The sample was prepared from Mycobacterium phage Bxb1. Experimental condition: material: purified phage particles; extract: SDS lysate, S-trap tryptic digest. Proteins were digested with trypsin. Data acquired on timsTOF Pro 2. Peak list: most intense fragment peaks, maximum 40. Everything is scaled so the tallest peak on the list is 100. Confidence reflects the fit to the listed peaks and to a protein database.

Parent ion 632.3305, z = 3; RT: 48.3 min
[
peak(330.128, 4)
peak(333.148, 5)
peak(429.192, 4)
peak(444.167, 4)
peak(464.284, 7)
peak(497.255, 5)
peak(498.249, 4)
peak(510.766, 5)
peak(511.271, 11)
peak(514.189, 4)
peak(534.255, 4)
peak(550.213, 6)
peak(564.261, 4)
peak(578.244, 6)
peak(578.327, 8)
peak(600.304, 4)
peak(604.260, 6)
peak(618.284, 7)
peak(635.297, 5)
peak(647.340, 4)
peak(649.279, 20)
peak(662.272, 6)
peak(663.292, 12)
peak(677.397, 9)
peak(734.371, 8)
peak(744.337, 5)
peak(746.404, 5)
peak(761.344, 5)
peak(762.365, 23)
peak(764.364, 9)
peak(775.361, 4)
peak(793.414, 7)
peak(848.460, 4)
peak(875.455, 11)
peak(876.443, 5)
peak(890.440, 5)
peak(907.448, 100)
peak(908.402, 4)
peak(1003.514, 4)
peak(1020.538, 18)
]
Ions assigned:
y4	464.28
y5	578.33
y6	677.40
y8	907.45
y9	1020.54
y9++	510.77
b4	429.19
b6	649.28
b7	762.37
b8	875.46
y9-NH3	1003.51
a7	734.37
EAE internal	330.13
Possible sequences:
- VEAEYGLLIN(deam)DVNAFVK (75%)
- something else (25%)
Measured neutral mass: 1893.970 Da